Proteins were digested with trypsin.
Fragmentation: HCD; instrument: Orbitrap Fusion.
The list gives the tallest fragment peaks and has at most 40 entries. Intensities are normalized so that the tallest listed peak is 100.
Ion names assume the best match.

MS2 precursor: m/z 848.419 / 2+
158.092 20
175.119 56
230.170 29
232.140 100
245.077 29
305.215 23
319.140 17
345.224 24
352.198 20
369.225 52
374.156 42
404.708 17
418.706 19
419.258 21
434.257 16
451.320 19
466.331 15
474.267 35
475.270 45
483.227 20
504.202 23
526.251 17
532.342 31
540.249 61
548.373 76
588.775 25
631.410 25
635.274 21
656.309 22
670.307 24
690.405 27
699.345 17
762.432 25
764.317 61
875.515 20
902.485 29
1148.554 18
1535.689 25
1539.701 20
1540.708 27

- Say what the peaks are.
  175.119  y1 +R
232.140  y2 +G
635.274  y6
764.317  y7 +E
419.258  b2 +[+304.2071]-GG
532.342  b3 +L
631.410  b4 +V
158.092  y1-NH3
504.202  y5-NH3
305.215  cleaved tag

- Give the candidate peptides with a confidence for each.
  #1 [+304.2071]-GGLVWDENSSDGR: 0.99